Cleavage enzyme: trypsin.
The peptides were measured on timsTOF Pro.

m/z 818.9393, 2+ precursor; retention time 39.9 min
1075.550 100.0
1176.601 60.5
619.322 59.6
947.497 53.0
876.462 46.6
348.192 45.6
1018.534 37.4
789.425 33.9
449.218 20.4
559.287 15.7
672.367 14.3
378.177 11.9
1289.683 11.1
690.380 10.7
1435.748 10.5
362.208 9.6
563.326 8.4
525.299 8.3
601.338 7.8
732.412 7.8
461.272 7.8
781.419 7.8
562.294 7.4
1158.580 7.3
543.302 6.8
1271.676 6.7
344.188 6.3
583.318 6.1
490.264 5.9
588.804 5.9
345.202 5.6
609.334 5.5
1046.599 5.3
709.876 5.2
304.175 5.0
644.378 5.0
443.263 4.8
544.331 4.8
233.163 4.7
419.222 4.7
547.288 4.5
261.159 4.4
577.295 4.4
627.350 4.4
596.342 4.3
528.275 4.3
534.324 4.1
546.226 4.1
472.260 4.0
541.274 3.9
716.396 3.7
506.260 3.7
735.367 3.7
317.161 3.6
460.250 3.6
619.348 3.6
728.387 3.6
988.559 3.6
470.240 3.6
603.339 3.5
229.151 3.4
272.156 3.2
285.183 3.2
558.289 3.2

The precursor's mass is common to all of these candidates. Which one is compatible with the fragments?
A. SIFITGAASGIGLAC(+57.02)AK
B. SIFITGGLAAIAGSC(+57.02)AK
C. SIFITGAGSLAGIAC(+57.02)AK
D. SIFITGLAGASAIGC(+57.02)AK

Answer: A
Matched b and y ion counts: 17 for A, 9 for B, 14 for C and 10 for D.

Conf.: 99%
Marked peaks: 378.177 is y3; 449.218 is y4; 562.294 is y5; 619.322 is y6; 732.412 is y7; 789.425 is y8; 876.462 is y9; 947.497 is y10; 1018.534 is y11; 1075.550 is y12; 1176.601 is y13; 588.804 is y13++; 1289.683 is y14; 348.192 is b3; 461.272 is b4; 619.348 is b6; 690.380 is b7; 1158.580 is y13-H2O; 1271.676 is y14-H2O; 709.876 is y15-H2O++; 443.263 is b4-H2O; 601.338 is b6-H2O; 672.367 is b7-H2O; 233.163 is int(IF-CO); 261.159 is int(IF); 362.208 is int(FIT)